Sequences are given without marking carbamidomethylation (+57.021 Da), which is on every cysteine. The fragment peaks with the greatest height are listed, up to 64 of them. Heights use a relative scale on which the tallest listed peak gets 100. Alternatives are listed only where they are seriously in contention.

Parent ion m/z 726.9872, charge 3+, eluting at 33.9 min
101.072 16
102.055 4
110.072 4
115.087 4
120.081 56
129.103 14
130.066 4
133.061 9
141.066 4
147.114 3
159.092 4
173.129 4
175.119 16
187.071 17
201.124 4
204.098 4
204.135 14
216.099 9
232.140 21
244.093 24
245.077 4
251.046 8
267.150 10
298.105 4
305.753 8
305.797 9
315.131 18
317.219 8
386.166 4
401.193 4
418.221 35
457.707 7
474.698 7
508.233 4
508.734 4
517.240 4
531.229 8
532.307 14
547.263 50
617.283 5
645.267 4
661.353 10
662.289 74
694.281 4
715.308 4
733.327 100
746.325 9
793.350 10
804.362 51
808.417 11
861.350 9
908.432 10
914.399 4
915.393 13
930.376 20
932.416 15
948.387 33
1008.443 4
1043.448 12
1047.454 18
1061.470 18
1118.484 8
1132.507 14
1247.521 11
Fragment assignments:
175.12 → y1
232.14 → y2
418.22 → y3
547.26 → y4
662.29 → y5
733.33 → y6
804.36 → y7
932.42 → y8
1047.45 → y9
1118.48 → y10
914.40 → y17^2+
617.28 → b6
746.33 → b7
861.35 → b8
948.39 → b9
474.70 → b9^2+
1061.47 → b10
1132.51 → b11
1247.52 → b12
401.19 → y3-NH3
645.27 → y5-NH3
715.31 → y6-H2O
915.39 → y8-NH3
457.71 → y8-H2O^2+
930.38 → b9-H2O
1043.45 → b10-H2O
267.15 → a2
173.13 → int. SL-CO
187.07 → int. AD
201.12 → int. SL
216.10 → int. DQ-CO
244.09 → int. DQ
245.08 → int. ED
315.13 → int. ADQ
386.17 → int. ADQA
101.07 → imm(Q)
102.06 → imm(E)
110.07 → imm(H)
120.08 → imm(F)
159.09 → imm(W)
Match: FFGHGAEDSLADQAAN[Deamidated]EWGR [0.99]
PTMs: deamidation on N16
Precursor error: -0.2 ppm
Backbone bonds with an ion: 15 of 19
Taxon: Homo sapiens
Measured neutral mass: 2177.940 Da
Order not shown by the fragments: F1-G3, H4-A6

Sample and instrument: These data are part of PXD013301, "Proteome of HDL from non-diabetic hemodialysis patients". In terms of species, the sample is from Homo sapiens. Recorded for this sample: material: HDL from plasma; clinical group: healthy control (potential kidney donor). Protein cleavage by trypsin. Instrument | Q Exactive.